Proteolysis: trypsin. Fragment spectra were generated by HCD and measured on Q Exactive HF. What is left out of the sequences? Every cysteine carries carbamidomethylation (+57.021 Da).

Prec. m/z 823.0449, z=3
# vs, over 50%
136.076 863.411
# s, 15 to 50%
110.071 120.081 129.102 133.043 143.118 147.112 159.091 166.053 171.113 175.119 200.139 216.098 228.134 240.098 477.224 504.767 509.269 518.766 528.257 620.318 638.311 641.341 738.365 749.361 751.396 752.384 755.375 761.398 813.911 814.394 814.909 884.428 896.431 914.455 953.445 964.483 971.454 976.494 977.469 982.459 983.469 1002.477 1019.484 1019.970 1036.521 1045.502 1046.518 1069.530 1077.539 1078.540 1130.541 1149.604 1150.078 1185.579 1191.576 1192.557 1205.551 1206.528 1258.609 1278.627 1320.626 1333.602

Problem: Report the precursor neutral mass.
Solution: It comes to 2466.113 Da, via (m/z − 1.00728) × 3.

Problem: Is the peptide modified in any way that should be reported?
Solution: No.

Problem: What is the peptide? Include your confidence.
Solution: {"HGSFVLNESYGACMYLESQFK": 0.90}

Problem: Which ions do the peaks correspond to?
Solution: 110.071 [imm. H], 120.081 [imm. F], 129.102 [y1-H2O+], 133.043 [imm. C(cam)], 136.076 [imm. Y], 147.112 [y1+], 477.224 [b9-H2O++], 509.269 [y4+], 528.257 [b5+], 638.311 [y5+], 641.341 [b6+], 738.365 [b7-NH3+], 751.396 [y6+], 755.375 [b7+], 884.428 [b8+], 914.455 [y7+], 953.445 [b9-H2O+], 971.454 [b9+], 1019.970 [y17++], 1045.502 [y8+], 1205.551 [y9+], 1333.602 [y11+]
Probably mixed in: VAGSPLM[Oxidation]HNLIENTLNEVDSATK [z=3] - 171.113 [b2+], 228.134 [b3+], 749.361 [y7+], 863.411 [y8+], 976.494 [y9+], 1036.521 [b10+], 1077.539 [y10+], 1149.604 [b11+], 1191.576 [y11+], 1320.626 [y12+]